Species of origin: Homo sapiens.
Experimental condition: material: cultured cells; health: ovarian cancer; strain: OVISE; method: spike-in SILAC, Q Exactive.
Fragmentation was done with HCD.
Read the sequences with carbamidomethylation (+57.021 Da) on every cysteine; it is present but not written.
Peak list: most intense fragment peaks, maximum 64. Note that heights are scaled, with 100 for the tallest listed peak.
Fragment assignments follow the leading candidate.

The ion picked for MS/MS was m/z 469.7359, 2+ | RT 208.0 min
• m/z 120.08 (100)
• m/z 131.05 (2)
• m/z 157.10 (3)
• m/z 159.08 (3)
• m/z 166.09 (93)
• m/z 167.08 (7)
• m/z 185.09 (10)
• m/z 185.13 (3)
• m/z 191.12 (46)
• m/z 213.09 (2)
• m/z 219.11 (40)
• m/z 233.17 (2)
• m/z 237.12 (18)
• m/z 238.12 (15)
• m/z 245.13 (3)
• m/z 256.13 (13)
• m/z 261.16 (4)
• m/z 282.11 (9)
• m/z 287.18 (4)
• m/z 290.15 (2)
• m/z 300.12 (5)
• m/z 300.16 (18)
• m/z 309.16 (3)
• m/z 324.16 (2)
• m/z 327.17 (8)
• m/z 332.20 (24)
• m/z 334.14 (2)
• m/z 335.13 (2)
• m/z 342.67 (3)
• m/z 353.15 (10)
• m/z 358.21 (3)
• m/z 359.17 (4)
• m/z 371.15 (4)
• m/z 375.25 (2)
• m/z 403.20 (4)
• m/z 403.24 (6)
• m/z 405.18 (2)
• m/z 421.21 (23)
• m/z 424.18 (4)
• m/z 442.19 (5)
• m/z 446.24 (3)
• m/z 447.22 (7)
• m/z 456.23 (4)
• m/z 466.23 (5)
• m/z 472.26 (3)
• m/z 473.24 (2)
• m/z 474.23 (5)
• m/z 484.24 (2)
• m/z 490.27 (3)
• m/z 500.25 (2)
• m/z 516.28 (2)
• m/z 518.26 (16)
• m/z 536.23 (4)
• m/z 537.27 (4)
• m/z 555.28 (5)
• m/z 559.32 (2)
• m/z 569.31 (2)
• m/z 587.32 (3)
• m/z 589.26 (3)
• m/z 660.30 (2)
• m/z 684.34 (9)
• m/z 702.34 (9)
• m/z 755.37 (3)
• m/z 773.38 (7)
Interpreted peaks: imm F = 120.08; internal-PS-CO = 157.10; internal-SA = 159.08; y1+ = 166.09; internal-PS-H2O = 167.08; internal-PS = 185.09; internal-LA = 185.13; a2+ = 191.12; internal-DP = 213.09; b2+ = 219.11; internal-FL-CO = 233.17; y2+ = 237.12; internal-PSA-H2O = 238.12; internal-PSA = 256.13; internal-FL = 261.16; internal-DPS-H2O = 282.11; internal-DPS = 300.12; internal-LAD = 300.16; y3+ = 324.16; b3+ = 332.20; internal-ADPS = 371.15; y4-H2O+ = 403.20; b4+ = 403.24; y4+ = 421.21; internal-FLAD = 447.22; a5+ = 490.27; b5-H2O+ = 500.25; b5+ = 518.26; y5+ = 536.23; y6-H2O+ = 589.26; b7-H2O+ = 684.34; b7+ = 702.34; b8-H2O+ = 755.37; b8+ = 773.38
Suggested sequence: AFLADPSAF
Est. probability: 99%
Mods: none; Calculated monoisotopic mass: 937.4545 Da; Precursor error: +2.9 ppm; Backbone bonds with an ion: 7 of 8; Neutral mass: 937.457 Da; Order taken from the database: A1-F2